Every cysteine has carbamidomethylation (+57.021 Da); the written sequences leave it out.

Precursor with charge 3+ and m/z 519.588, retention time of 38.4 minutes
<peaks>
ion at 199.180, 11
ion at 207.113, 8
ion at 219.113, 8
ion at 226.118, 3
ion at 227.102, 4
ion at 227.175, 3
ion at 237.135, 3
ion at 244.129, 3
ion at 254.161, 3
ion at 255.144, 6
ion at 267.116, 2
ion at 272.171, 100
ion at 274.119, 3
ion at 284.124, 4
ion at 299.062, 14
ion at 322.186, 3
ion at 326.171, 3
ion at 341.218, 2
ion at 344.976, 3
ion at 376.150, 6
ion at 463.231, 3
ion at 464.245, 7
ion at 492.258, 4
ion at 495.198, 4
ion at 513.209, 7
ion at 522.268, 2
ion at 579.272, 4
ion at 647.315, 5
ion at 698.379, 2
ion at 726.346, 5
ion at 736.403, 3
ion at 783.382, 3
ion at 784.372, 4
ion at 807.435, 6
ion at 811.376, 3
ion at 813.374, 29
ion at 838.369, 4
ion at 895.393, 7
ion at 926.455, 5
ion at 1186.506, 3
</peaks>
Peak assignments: 272.171 [y2] | 513.209 [internal HPYD] | 255.144 [y2-NH3] | 376.150 [internal PYD] | 647.315 [y5] | 784.372 [y6] | 227.102 [internal PE] | 284.124 [internal GPE] | 254.161 [y2-H2O] | 244.129 [b3] | 237.135 [internal VH] | 463.231 [internal PEVH] | 326.171 [internal PEV] | 226.118 [b3-H2O]
Peptide candidates:
#1 VGSFGPEVHPYDPR, probable
Mods: none
Chemical formula: C71H101N19O21
Calculated mass: 1555.7419 Da
Intensity explained: 51%
Bonds covered: 4 of 13
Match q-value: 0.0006
Order not fixed by the main ion series: V1-S3, F4-V8, P10-D12, P13-R14

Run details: Material from Leishmania mexicana MHOM/GT/2001/U1103 was analysed. The sample: strain: MHOM/GT/2001/U1103 Cas9 T7; material: flagellar skeletons (axonemes) of promastigotes; genotype: parental (Cas9 T7); extract: detergent- and salt-insoluble flagellar skeleton fraction. Digest: trypsin. Which instrument and fragmentation? Q Exactive and HCD.